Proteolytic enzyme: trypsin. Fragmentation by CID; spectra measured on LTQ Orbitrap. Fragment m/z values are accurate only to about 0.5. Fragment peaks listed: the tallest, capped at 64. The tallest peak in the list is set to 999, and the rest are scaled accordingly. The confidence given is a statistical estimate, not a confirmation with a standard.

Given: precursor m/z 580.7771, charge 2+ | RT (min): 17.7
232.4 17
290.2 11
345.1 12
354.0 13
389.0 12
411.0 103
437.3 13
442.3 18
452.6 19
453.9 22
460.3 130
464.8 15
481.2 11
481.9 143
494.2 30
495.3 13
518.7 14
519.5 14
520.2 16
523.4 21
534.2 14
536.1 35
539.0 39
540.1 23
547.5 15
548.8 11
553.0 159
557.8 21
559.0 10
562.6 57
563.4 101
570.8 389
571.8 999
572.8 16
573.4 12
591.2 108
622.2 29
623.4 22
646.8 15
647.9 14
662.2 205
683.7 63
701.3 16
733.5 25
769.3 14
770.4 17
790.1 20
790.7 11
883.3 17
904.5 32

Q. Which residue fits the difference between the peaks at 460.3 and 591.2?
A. The step is 130.9; methionine (M) has residue mass 131.0 and matches it.

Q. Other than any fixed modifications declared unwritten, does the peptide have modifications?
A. Yes, record formylation on S8.

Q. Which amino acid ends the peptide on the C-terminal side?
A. Arginine, i.e. R.

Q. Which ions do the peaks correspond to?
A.
460.3,y4
591.2,y5 +M
662.2,y6 +A
733.5,y7 +A
904.5,y9 +NG
411.0,b4-17
571.8,precursor-18^2

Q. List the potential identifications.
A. QQNGAAMS(fo)LGR [high]

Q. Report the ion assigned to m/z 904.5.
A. It is y9 at m/z 904.5: the last 9 residues (NGAAMSLGR), charge 1+.

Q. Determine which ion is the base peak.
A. What appears at m/z 571.8 is precursor-18^2, namely the whole peptide after loss of water.

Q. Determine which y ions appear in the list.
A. y4, y5, y6, y7 and y9.